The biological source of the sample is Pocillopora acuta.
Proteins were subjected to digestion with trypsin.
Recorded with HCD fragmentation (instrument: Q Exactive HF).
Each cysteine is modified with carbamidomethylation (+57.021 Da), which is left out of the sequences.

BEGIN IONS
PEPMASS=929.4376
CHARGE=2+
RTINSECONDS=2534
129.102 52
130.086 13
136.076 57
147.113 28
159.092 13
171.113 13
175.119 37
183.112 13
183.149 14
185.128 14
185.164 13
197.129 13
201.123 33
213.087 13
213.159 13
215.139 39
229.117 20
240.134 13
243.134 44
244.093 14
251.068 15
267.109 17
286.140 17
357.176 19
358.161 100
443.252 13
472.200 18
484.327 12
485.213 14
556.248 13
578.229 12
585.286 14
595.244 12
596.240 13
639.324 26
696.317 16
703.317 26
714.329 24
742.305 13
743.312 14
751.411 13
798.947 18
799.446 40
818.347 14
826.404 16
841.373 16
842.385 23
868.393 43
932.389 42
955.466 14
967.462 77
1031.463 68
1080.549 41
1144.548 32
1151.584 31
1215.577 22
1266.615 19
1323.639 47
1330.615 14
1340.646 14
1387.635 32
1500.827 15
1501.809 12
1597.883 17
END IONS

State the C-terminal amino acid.
Arginine, symbol R.

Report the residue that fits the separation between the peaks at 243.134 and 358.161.
The separation is 115.027, consistent with aspartate (D) at residue mass 115.027.

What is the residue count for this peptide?
16 residues.

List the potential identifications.
LEDLGDAIVNDFAYM[Oxidation]R, probability 99%

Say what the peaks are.
136.076 (immonium Y); 175.119 (y1); 215.139 (a2); 243.134 (b2); 244.093 (internal GDA); 286.140 (internal DLG); 357.176 (internal LGDA); 358.161 (b3); 485.213 (y3); 556.248 (y4); 639.324 (y5-CH4SO); 696.317 (b7-H2O); 703.317 (y5); 714.329 (b7); 818.347 (y6); 868.393 (y7-CH4SO); 932.389 (y7); 967.462 (y8-CH4SO); 1031.463 (y8); 1080.549 (y9-CH4SO); 1144.548 (y9); 1151.584 (y10-CH4SO); 1215.577 (y10); 1266.615 (y11-CH4SO); 1323.639 (y12-CH4SO); 1330.615 (y11); 1387.635 (y12)